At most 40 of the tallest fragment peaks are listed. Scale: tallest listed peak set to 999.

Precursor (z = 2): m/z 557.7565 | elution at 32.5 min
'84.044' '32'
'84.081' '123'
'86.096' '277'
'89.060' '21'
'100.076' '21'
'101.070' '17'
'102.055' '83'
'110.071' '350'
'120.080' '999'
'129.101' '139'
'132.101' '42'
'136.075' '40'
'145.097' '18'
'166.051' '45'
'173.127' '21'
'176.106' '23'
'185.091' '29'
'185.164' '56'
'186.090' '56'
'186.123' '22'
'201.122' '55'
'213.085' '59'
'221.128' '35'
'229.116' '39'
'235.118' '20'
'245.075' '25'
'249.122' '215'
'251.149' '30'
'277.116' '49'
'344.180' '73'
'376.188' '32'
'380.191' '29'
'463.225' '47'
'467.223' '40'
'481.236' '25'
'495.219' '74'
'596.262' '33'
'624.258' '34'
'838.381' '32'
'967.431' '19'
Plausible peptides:
1. FEDELHPDL - 0.99
Modifications: none
Elemental formula: C50H71N11O18
Precursor error: +0.5 ppm
Backbone bonds with an ion: 5 of 8
Protein's organism: Homo sapiens
Fragment annotation:
132.10,y1
344.18,y3
481.24,y4
838.38,y7
967.43,y8
277.12,b2
229.12,y2-H2O
463.23,y4-H2O
249.12,a2
185.09,int PD-CO
213.09,int PD
235.12,int HP
245.08,int ED
251.15,int LH
380.19,int ELH
495.22,int DELH
84.04,E-H2O immonium
86.10,L/I immonium
102.06,E immonium
110.07,H immonium
120.08,F immonium

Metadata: Organism(s): Homo sapiens. Experimental condition: material: kidney tumour tissue; clinical group: renal cell carcinoma; extract: HLA class I immunopeptides (W6/32 immunoprecipitation); fraction: 3. These peptides were analyzed without prior protease digestion. Acquisition was done on Q Exactive HF.